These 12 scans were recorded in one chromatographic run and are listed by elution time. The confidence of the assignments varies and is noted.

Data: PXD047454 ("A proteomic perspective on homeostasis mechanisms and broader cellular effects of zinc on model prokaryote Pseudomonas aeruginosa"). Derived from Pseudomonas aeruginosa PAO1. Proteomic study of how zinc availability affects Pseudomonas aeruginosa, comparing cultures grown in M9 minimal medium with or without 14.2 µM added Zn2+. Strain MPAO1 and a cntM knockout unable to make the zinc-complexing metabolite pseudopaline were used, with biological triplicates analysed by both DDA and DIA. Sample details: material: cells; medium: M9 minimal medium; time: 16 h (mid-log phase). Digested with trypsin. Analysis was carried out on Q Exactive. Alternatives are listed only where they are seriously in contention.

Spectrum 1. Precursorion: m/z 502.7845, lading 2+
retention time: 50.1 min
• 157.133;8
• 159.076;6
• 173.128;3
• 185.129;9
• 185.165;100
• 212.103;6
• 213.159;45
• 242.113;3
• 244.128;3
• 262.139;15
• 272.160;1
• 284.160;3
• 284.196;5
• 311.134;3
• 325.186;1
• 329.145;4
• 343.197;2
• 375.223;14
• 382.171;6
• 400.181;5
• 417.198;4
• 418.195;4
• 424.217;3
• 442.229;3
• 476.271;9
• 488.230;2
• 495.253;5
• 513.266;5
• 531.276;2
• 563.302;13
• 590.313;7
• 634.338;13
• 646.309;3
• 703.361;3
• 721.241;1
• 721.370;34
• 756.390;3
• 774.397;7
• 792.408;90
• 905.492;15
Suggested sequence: VLASASTLDK (confident, 99%)
Modified residues: none | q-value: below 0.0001 | Residues whose order the peaks leave open: D9-K10
Explained peaks: {"a2": 185.17, "y8": 792.41, "b2": 213.16, "y7": 721.37, "y9": 905.49, "y2": 262.14, "y3": 375.22, "y5": 563.30, "y6": 634.34, "internal LA": 185.13, "y4": 476.27, "internal LA-CO": 157.13, "y8-H2O": 774.40, "internal AS": 159.08, "b3": 284.20, "internal STLD": 417.20, "y7-H2O": 703.36, "y2-H2O": 244.13, "internal LASA": 343.20, "internal LAS": 272.16}

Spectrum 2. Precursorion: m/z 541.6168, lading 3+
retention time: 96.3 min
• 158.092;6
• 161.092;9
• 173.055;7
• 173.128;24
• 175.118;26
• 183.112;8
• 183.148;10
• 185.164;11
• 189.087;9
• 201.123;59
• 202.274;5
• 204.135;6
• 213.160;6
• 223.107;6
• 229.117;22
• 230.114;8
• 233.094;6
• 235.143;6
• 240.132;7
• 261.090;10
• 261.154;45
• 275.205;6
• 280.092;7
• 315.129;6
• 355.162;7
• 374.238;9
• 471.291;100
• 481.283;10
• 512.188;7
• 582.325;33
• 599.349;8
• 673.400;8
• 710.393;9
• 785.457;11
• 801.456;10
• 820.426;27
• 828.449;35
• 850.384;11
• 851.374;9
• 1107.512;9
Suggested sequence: STGSYSLVTQQPLGGK (probable, 90%)
Modified residues: none | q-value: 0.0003 | Residues whose order the peaks leave open: S1-T2, G3-V8, T9-Q10, G15-K16
Explained peaks: {"y5": 471.29, "internal SL": 201.12, "y3": 261.15, "y8": 828.45, "y6-NH3": 582.33, "internal SL-CO": 173.13, "internal LV-CO": 185.16, "y4": 374.24, "a2": 161.09, "b2": 189.09, "internal TQ": 230.11, "y6": 599.35, "internal SL-H2O": 183.11, "y2": 204.14, "b4-H2O": 315.13, "internal LV": 213.16}

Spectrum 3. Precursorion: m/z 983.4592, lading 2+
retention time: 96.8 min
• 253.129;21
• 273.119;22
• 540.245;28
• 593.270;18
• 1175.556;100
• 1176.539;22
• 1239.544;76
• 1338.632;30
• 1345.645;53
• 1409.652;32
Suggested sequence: ASNAGGVAVSGLEM(+15.99)SQNAMR (unlikely, 35%) / ASNAGGVAVSGLEMSQNAM(+15.99)R (unlikely, 25%) / something else (possible, 40%)
Positional isomers that this scan does not fully resolve.
Explained peaks (best match): {"y11": 1239.54, "y13-CH4SO": 1345.65, "y13": 1409.65, "y12": 1338.63, "b7-NH3": 540.25, "b3": 273.12}

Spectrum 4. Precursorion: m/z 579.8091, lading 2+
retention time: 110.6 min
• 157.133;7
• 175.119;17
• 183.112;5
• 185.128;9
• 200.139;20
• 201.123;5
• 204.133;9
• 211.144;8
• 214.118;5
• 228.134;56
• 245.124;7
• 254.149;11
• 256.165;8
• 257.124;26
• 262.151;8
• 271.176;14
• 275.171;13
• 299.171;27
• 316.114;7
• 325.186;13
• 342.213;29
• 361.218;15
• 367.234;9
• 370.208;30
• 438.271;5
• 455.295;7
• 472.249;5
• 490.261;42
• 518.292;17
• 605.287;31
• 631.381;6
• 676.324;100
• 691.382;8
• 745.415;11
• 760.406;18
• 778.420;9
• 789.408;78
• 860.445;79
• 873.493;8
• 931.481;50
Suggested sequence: GGIAAIADEVSR (possible, 50%) / GGLAAIADEVSR (possible, 50%)
Leucine and isoleucine cannot be told apart here.
Explained peaks (best match): {"y6": 676.32, "y8": 860.45, "y7": 789.41, "b3": 228.13, "y9": 931.48, "y4": 490.26, "y5": 605.29, "b5": 370.21, "a5": 342.21, "b4": 299.17, "a3": 200.14, "y1": 175.12, "y3": 361.22, "a4": 271.18, "internal IA": 185.13, "y2": 262.15, "internal IAA": 256.17, "internal ADE": 316.11, "y2-NH3": 245.12, "internal IA-CO": 157.13, "y4-H2O": 472.25}

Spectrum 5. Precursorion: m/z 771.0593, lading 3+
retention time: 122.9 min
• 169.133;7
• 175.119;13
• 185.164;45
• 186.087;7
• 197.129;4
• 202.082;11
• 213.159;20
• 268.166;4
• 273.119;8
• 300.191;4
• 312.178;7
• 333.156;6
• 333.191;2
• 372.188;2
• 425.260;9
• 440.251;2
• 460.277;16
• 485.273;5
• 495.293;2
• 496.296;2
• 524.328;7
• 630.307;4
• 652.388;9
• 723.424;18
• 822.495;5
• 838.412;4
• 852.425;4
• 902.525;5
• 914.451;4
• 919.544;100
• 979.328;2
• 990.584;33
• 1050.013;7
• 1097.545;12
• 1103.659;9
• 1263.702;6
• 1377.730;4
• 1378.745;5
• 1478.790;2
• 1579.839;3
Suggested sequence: IVSNASC(+57.02)TTNC(+57.02)LAPVAQVLHR (confident, 99%)
Modified residues: carbamidomethylation on C7 and carbamidomethylation on C11 | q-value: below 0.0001 | Residues whose order the peaks leave open: I1-V2, N4-A5, S6-C7
Explained peaks: {"y8": 919.54, "a2": 185.16, "y9": 990.58, "b2": 213.16, "y6": 723.42, "y8²⁺": 460.28, "y1": 175.12, "internal SN": 202.08, "y3": 425.26, "y10": 1103.66, "y5": 652.39, "internal SNA": 273.12, "internal NA": 186.09, "internal PV-CO": 169.13, "y19²⁺": 1050.01, "y2": 312.18, "y4": 524.33, "y11": 1263.70, "b5": 485.27, "y12+i": 1378.75, "y8-NH3": 902.53, "y7": 822.50, "y12": 1377.73, "internal APV": 268.17, "internal PV": 197.13, "b3": 300.19, "y14": 1579.84, "internal VSNA": 372.19, "y13": 1478.79, "internal PVAQV": 495.29}

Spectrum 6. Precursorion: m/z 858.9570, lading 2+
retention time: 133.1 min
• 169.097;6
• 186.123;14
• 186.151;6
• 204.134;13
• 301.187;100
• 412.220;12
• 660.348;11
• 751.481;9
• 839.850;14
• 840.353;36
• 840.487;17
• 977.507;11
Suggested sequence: GKGGVEYWVAQIQPGK (probable, 90%)
Modified residues: none | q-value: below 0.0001 | Residues whose order the peaks leave open: G1-K2, G3-W8, V9-Q13, G15-K16
Explained peaks: {"y3": 301.19, "y8": 840.49, "b2": 186.12, "y2": 204.13, "y4-NH3": 412.22, "b2-NH3": 169.10}

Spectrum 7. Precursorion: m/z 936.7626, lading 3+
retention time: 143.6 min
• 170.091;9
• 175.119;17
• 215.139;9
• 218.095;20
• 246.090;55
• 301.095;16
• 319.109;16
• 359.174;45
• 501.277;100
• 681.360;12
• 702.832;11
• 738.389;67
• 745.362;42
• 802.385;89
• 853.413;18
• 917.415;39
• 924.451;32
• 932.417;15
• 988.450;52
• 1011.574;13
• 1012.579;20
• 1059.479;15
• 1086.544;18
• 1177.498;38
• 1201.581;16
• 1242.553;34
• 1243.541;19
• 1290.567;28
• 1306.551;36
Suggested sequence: NMITGAAQM(+15.99)DGAILVC(+57.02)SAADGPM(+15.99)PQTR (probable, 90%)
Modified residues: oxidation on M9, carbamidomethylation on C16 and oxidation on M23 | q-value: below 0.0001 | Residues whose order the peaks leave open: N1-M2, T4-A12, I13-V15, C16-S17, P22-M23, P24-T26
Explained peaks: {"y4": 501.28, "y7": 802.39, "y7-CH4SO": 738.39, "b2": 246.09, "y9": 988.45, "b3": 359.17, "y6": 745.36, "y8": 917.42, "b12": 1177.50, "y12": 1306.55, "y12-CH4SO": 1242.55, "y9-CH4SO": 924.45, "a2": 218.10, "y8-CH4SO": 853.41, "y1": 175.12, "internal C(+57.02)SA": 319.11, "internal C(+57.02)SA-H2O": 301.10, "y10": 1059.48, "internal IT": 215.14}

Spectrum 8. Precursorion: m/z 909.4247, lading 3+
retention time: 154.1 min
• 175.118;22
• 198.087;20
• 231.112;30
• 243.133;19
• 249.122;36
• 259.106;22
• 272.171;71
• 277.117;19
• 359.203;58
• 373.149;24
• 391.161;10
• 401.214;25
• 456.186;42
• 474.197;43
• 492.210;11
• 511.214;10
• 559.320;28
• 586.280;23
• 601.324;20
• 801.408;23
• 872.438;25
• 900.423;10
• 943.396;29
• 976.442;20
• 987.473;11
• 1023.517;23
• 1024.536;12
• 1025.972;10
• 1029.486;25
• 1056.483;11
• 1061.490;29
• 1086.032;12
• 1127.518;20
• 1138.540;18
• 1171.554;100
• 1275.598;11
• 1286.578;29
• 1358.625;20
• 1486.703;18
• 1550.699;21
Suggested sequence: QGDLDLDEGLALEADPSDAAETVEPR (probable, 90%)
Modified residues: none | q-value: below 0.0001 | Residues whose order the peaks leave open: Q1-G9, L12-A14, P16-S17, A20-E21, T22-V23
Explained peaks: {"y11": 1171.55, "y2": 272.17, "b9": 943.40, "y12": 1286.58, "y8": 872.44, "y3": 401.21, "y7": 801.41, "y11²⁺": 586.28, "y1": 175.12, "b11": 1127.52, "y5": 601.32, "internal LE": 243.13, "y9": 987.47, "b10": 1056.48, "b5-H2O": 511.21}
Probably mixed in: EFNTIAVDDGIAMGHDGM(+15.99)LYSLPSR/3 at m/z 909.09, with b2 277.12, y3 359.20, b3 391.16, b4 492.21, y5 559.32, y14 1550.70

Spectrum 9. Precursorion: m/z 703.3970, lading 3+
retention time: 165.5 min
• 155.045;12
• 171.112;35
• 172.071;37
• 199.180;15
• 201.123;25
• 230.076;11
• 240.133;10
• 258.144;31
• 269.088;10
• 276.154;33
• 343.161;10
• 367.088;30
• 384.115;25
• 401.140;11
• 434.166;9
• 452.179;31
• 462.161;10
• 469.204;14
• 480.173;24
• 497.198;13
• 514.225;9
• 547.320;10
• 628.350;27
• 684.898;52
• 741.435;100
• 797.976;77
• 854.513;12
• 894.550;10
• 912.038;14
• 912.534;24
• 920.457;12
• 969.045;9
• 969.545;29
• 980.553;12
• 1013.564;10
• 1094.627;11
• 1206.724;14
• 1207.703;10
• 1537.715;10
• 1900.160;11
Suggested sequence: GNNDLLLLSRPDVIQAIEK (probable, 90%)
Modified residues: none | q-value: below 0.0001 | Residues whose order the peaks leave open: G1-N2, S9-I17, E18-K19
Explained peaks: {"y13²⁺": 741.44, "y14²⁺": 797.98, "y12²⁺": 684.90, "b2": 172.07, "y2": 276.15, "y2-H2O": 258.14, "y11²⁺": 628.35, "b4-NH3": 384.12, "internal LS": 201.12, "y16²⁺+i": 912.53, "y16²⁺": 912.04, "b5-NH3": 497.20, "y15²⁺": 854.51, "b2-NH3": 155.05, "b4": 401.14, "internal ND": 230.08, "internal NDL": 343.16, "b3-NH3": 269.09, "y17²⁺": 969.05, "b5": 514.23}

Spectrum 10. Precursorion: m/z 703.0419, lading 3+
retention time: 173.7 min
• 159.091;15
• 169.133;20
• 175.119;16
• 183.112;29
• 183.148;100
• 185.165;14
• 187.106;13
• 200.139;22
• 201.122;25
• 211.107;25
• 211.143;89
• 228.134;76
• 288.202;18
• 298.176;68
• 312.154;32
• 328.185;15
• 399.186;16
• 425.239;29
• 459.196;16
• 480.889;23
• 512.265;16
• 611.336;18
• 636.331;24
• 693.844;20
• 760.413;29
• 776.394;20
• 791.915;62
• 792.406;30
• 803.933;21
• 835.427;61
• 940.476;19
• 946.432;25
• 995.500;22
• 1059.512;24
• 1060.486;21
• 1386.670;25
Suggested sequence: INPLSPVDLVIDHSVM(+15.99)VDK (probable, 90%)
Modified residues: oxidation on M16 | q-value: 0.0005 | Residues whose order the peaks leave open: I1-N2, P3-L4, P6-V7, L9-V10, D12-K19
Explained peaks: {"b2": 228.13, "internal PLS": 298.18, "y14²⁺": 791.92, "y15²⁺": 835.43, "internal PVD": 312.15, "internal PVDL": 425.24, "b2-NH3": 211.11, "y8": 946.43, "y12": 1386.67, "y11²⁺": 636.33, "y9": 1059.51, "a2": 200.14, "y12²⁺": 693.84, "internal SPVD": 399.19, "internal VDL": 328.19}

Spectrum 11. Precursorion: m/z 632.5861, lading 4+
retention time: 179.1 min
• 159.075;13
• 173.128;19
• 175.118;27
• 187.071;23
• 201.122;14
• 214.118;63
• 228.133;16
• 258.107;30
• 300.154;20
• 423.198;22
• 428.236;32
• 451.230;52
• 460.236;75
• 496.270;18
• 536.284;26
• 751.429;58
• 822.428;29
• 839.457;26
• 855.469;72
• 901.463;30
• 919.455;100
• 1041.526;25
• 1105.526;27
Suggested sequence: VNIGEAVGVIAAQSIGEPGTQLTM(+15.99)R (probable, 90%)
Modified residues: oxidation on M24 | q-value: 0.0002 | Residues whose order the peaks leave open: V1-N2, I3-V9, I10-I15, G16-E17, P18-Q21, T23-M24
Explained peaks: {"y8": 919.46, "y8²⁺": 460.24, "y8-CH4SO": 855.47, "b2": 214.12, "y8-H2O²⁺": 451.23, "y8-CH4SO²⁺": 428.24, "y8-H2O": 901.46, "internal GEA": 258.11, "y10": 1105.53, "y1": 175.12, "y4": 536.28, "b9": 839.46, "y10-CH4SO": 1041.53, "internal GE": 187.07, "y3": 423.20, "internal IGE": 300.15, "internal SI-CO": 173.13, "internal NI": 228.13, "internal SI": 201.12, "internal GT": 159.08}

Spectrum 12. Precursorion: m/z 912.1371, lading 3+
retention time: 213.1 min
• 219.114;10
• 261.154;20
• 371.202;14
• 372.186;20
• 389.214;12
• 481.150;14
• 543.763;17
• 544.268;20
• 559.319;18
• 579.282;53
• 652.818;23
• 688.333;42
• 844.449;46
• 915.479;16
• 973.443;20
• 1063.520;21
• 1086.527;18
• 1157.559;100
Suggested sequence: FPDPAANPYLAFAALLM(+15.99)AGLDGIQNK (probable, 85%) / something else (unlikely, 15%)
Modified residues: oxidation on M17 | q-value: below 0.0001 | Residues whose order the peaks leave open: F1-Y9, F12-M17, G19-D21, G22-I23, N25-K26
Explained peaks: {"b11": 1157.56, "y8": 844.45, "y3-NH3": 372.19, "y2": 261.15, "b9": 973.44, "b10": 1086.53, "y5": 559.32, "y9": 915.48, "y3-H2O": 371.20, "y3": 389.21, "internal AF": 219.11}